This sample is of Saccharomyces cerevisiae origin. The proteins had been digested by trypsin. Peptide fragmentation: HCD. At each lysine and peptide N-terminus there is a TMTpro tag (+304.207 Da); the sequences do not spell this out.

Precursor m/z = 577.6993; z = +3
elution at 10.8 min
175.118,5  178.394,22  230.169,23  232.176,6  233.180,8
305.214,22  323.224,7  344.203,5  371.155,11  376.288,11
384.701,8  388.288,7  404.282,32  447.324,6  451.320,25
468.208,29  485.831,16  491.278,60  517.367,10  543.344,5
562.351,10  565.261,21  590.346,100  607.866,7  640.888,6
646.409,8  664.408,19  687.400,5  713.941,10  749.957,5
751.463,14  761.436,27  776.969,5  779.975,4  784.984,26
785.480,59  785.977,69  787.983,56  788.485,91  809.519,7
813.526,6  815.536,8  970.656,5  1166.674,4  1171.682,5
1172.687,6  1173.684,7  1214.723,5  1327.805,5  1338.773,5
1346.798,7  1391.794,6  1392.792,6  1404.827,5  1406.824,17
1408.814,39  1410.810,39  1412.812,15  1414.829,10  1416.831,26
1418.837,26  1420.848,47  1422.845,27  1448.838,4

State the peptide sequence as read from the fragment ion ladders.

The precursor at m/z 577.6993 with charge 3+ has a neutral mass of 1730.076 Da.

y series, C-terminal residue first, counted from water plus a proton (19.018):
y1 451.320: +432.302 = K(+304.21)
y3 970.656: +519.336 = a mass that would fit K(+304.21) + S
y5 1214.723: +244.067 = a mass that would fit D + E
y6 1327.805: +113.082 = L/I
Mass difference, last y ion to MH+: 403.28 = V with the terminal +304.21

The b series is read from the N-terminus and starts from a proton (1.007):
b1 404.282: +403.275 = V with the terminal +304.21
b2 517.367: +113.085 = L/I
b3 646.409: +129.042 = E
b4 761.436: +115.027 = D
The last b ion falls 951.64 short of MH+ minus water, which corresponds to an unread stretch

Sequence with mass gaps: VLED<519.336>K. L is written for L/I.

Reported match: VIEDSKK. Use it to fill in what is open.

The gap of 519.336 is SK[+304.2071], calculated 519.334.
The whole peptide comes to 1730.076 Da, against 1730.076 measured.

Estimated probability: 95%
Peaks accounted for:
305.21,tag ion
376.29,a1+
404.28,b1+
451.32,y1+
485.83,y3++
517.37,b2+
543.34,y4++
607.87,y5++
640.89,b6++
646.41,b3+
664.41,y6++
761.44,b4+
970.66,y3+
1214.72,y5+
1327.81,y6+